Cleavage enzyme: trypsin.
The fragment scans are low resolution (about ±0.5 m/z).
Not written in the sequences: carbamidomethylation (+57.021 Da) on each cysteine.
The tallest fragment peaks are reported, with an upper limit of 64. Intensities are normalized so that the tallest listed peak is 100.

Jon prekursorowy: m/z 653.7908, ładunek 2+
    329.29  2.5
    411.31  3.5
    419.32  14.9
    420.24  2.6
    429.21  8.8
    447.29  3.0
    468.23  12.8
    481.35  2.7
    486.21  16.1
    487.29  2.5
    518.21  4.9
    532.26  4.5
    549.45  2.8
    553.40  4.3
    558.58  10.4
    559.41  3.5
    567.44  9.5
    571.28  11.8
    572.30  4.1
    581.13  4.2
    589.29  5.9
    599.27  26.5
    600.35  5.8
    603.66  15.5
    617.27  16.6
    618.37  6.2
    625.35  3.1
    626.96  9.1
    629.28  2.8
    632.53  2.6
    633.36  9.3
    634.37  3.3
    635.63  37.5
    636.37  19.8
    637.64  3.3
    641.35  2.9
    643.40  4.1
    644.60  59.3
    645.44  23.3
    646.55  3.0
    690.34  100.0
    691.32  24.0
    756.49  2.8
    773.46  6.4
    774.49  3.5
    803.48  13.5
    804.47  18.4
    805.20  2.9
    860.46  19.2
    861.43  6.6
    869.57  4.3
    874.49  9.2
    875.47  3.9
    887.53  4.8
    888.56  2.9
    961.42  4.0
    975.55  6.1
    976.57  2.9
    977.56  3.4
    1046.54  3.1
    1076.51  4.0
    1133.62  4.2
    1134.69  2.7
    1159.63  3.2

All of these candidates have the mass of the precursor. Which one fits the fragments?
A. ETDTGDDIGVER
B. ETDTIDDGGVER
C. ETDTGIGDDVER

It is C, ETDTGIGDDVER.

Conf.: very high
Fragment assignments: {"a4": 419.32, "b4-18": 429.21, "b4": 447.29, "y9^2+": 481.35, "b5-18": 486.21, "b5-18 isotope": 487.29, "y4": 518.21, "b6-18": 599.27, "b6-18 isotope": 600.35, "b6": 617.27, "b6 isotope": 618.37, "y5": 633.36, "y5 isotope": 634.37, "p-18^2+": 644.60, "y6": 690.34, "y6 isotope": 691.32, "y7": 803.48, "y8": 860.46, "y8 isotope": 861.43, "y9": 961.42, "y10": 1076.51, "y11-18": 1159.63}